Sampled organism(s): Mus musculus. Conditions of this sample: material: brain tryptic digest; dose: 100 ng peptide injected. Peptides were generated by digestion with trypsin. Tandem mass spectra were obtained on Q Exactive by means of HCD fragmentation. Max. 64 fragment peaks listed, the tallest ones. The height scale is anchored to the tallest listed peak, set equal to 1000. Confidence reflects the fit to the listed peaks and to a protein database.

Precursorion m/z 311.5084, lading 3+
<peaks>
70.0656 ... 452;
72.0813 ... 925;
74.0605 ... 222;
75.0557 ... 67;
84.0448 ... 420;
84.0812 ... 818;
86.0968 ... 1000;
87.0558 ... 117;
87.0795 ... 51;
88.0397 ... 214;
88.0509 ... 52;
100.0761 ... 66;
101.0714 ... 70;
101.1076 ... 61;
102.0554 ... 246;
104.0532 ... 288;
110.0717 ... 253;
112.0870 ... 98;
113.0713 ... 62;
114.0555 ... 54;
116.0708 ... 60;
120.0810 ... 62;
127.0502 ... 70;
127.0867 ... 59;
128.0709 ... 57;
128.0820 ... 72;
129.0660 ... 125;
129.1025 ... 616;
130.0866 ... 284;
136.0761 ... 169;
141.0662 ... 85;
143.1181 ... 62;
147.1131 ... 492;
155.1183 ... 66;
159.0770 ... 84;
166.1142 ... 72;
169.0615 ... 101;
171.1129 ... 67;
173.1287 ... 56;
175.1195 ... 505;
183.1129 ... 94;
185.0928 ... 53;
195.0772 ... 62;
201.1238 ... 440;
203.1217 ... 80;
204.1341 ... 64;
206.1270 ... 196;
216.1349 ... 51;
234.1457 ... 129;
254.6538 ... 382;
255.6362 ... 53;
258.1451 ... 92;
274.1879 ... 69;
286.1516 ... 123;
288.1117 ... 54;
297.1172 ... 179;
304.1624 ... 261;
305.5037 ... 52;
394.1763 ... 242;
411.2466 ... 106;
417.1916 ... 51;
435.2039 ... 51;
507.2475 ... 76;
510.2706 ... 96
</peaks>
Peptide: VKPTSDASK
Reliability: 60%
Neutral mass: 931.503 Da
Annotated peaks: 72.0813 V immonium, 84.0812 K-NH3 immonium, 129.1025 y1-H2O, 147.1131 y1, 70.0656 P immonium, 130.0866 y1-NH3, 74.0605 y1^2, 88.0397 D immonium, 234.1457 y2, 507.2475 y5, 101.1076 K immonium, 305.5037 precursor-H2O^3, 216.1349 y2-H2O